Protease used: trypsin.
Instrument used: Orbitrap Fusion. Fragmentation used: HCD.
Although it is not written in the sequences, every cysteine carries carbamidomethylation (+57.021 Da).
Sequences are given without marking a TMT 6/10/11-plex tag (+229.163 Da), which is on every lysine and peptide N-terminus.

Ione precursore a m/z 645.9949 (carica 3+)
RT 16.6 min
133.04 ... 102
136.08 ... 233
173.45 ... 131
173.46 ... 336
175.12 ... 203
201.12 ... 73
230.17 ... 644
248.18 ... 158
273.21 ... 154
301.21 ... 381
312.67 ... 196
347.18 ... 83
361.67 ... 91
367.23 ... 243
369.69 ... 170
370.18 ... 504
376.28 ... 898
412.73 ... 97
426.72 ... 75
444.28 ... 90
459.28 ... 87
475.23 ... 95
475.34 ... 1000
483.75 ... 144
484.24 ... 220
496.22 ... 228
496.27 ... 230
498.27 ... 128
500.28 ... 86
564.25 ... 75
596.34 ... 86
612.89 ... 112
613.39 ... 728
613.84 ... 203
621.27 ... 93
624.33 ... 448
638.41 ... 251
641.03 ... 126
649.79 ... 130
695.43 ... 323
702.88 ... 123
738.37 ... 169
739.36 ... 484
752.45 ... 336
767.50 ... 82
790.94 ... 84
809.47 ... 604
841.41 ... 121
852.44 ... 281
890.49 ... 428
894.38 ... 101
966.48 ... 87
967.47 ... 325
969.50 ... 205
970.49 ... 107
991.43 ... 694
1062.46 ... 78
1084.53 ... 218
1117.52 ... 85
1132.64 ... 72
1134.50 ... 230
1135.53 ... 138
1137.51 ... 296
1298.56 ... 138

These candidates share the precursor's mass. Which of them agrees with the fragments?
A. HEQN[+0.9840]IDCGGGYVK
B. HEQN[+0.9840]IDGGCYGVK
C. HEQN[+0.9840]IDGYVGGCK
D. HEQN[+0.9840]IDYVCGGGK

A, which is HEQN[+0.9840]IDCGGGYVK.

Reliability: near certain
Ions assigned:
  376.28 y_1+
  475.34 y_2+
  638.41 y_3+
  695.43 y_4+
  752.45 y_5+
  809.47 y_6+
  969.50 y_7+
  1084.53 y_8+
  367.23 b_1+
  496.27 b_2+
  624.33 b_3+
  312.67 b_3++
  739.36 b_4+
  370.18 b_4++
  852.44 b_5+
  426.72 b_5++
  967.47 b_6+
  484.24 b_6++
  564.25 b_7++
  621.27 b_9++
  1298.56 b_10+
  649.79 b_10++
  361.67 b_4-NH3++
  475.23 b_6-H2O++
  596.34 a_3+
  133.04 C(cam) immonium
  136.08 Y immonium
  230.17 intact tag